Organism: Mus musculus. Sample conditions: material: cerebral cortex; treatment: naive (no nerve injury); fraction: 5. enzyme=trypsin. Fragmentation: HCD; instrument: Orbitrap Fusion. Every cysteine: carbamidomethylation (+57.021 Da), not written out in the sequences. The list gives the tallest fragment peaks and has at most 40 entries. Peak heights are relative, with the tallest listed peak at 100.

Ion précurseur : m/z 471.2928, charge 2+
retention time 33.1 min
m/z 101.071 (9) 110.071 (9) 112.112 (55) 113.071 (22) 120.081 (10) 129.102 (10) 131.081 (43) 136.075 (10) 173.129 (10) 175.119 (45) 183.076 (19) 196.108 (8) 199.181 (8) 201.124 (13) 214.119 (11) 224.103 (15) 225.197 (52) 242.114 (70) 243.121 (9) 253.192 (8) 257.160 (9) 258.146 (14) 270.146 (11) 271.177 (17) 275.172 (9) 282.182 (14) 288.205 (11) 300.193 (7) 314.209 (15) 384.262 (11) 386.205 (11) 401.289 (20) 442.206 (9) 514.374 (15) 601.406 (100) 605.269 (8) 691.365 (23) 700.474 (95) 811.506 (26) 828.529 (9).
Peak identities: y1 = 175.12; y2 = 288.21; y3 = 401.29; y4 = 514.37; y5 = 601.41; y6 = 700.47; y7 = 828.53; b2 = 242.11; y2-NH3 = 271.18; y3-NH3 = 384.26; y7-NH3 = 811.51; b2-H2O = 224.10; a2 = 214.12; int SL-CO = 173.13; int SL = 201.12; int VSL-H2O = 282.18; int VSL = 300.19; int SLL = 314.21; immonium Q = 101.07
Candidates:
1. (ac)-AQVSLLIR	high
PTMs: acetylation on the N-terminus | Molecular formula: C42H76N12O12 | Error: +0.5 ppm | Explained intensity: 59% | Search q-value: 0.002 | Protein match: Prohibitin-2 (Phb2, O35129) | Organism: Mus musculus | Observed mass: 940.571 Da | Order not fixed by the main ion series: none